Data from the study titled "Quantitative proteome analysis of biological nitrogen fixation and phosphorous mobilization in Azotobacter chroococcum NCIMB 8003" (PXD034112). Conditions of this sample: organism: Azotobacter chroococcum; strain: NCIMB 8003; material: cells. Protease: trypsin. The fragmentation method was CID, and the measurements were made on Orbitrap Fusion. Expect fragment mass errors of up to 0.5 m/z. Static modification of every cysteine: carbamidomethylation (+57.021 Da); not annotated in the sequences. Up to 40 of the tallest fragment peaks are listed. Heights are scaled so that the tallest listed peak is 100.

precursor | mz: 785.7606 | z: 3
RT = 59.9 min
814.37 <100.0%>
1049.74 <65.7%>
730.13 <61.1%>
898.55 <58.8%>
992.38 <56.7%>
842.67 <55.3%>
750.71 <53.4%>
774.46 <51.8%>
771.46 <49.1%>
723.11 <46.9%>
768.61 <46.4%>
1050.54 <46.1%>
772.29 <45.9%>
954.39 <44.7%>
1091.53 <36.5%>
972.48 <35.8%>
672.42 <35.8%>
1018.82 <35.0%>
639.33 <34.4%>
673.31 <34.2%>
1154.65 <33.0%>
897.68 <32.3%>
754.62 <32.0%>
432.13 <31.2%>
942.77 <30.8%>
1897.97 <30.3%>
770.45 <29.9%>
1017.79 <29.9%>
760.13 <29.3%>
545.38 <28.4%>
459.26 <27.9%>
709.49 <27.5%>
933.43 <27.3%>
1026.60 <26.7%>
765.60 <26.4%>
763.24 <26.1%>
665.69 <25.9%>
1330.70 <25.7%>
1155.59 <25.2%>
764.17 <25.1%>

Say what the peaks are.
* 459.26 = y3 +QRR
* 774.46 = y6 +EAD
* 665.69 = y12++
* 842.67 = y16++
* 942.77 = y18++ +AE
* 992.38 = y19++ +V
* 1049.74 = y20++ +D
* 672.42 = b6
* 898.55 = b8 +LI
* 1026.60 = b10 +GA
* 1154.65 = b11 +Q
* 763.24 = b15++
* 1091.53 = b21++
* 933.43 = y18-H2O++
* 1155.59 = b11 13C

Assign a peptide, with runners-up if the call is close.
TRDVAELIGAQVLSAGEADQRR
Probability correct: 99%
Runners-up: none found

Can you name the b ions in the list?
b6, b8, b10, b11, b15 and b21.

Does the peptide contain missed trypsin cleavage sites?
The peptide has 2, after R2 and R21.